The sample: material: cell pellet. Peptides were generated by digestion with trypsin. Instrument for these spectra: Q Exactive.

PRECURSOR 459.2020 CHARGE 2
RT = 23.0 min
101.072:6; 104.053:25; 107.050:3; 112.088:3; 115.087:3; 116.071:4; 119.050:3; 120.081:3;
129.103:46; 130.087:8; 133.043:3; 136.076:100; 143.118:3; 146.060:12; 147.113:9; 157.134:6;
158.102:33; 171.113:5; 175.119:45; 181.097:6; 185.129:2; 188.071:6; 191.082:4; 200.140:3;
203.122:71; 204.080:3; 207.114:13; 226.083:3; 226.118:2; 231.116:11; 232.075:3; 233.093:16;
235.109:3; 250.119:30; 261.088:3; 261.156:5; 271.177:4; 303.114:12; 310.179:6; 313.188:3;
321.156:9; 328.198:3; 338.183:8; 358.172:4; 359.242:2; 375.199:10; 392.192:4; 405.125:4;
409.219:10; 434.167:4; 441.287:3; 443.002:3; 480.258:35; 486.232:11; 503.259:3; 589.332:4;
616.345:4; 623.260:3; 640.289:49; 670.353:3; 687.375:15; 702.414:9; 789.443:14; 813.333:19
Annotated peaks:
- 112.09: Imm-R-17
- 133.04: Imm-C(cam)
- 136.08: Imm-Y
- 175.12: y1
- 250.12: a2
- 261.09: b2-17
- 303.11: internal C[Carbamidomethyl]AA
- 321.16: y2-17
- 338.18: y2
- 392.19: y3-17
- 409.22: y3
- 480.26: y4
- 623.26: y5-17
- 640.29: y5
Ranking:
#1 NYC[Carbamidomethyl]AAYR, 0.99
Precursor error: +3.6 ppm
Share of listed intensity explained: 41%
Bond coverage: 5 of 6
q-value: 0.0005
Neutral mass: 916.389 Da